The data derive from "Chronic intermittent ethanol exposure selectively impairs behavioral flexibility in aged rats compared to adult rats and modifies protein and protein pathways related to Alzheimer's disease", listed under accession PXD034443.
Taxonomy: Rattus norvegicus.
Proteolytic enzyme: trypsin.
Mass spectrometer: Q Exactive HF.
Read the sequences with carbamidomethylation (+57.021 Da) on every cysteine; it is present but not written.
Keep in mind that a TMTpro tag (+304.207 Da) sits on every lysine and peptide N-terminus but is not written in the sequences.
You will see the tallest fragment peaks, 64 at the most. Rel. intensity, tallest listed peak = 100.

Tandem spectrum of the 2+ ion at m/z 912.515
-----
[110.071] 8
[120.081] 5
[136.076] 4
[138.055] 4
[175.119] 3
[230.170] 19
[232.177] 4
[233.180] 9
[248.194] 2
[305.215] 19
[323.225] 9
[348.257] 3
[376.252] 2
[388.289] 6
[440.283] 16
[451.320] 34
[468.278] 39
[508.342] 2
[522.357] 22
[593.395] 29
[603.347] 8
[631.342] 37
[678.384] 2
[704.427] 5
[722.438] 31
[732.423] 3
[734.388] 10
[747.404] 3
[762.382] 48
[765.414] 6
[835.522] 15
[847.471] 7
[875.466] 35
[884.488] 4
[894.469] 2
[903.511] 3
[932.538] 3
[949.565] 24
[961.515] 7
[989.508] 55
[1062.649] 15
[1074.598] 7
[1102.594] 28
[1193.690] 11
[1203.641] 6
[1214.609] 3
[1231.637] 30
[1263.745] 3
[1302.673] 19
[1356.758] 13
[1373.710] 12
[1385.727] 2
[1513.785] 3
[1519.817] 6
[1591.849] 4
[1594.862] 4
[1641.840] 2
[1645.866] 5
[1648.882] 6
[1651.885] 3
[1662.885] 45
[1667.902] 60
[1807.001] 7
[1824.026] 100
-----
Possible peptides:
  YYMLNIEAAK | 0.99
Mods: only the fixed ones; Elemental formula: C72[13C]14H136N14[15N]4O22S; Explained intensity: 74%; Cleavages seen: 9 of 9; Order not fixed by the main ion series: none
Ion assignments: 136.076 [Imm-Y], 305.215 [whole tag], 440.283 [a_1], 451.320 [y_1], 468.278 [b_1], 522.357 [y_2], 593.395 [y_3], 603.347 [a_2], 631.342 [b_2], 704.427 [y_4-H2O], 722.438 [y_4], 734.388 [a_3], 762.382 [b_3], 835.522 [y_5], 847.471 [a_4], 875.466 [b_4], 903.511 [precursor-H2O++], 932.538 [y_6-NH3], 949.565 [y_6], 961.515 [a_5], 989.508 [b_5], 1062.649 [y_7], 1074.598 [a_6], 1102.594 [b_6], 1193.690 [y_8], 1203.641 [a_7], 1214.609 [b_7-NH3], 1231.637 [b_7], 1302.673 [b_8], 1356.758 [y_9], 1373.710 [b_9], 1824.026 [precursor]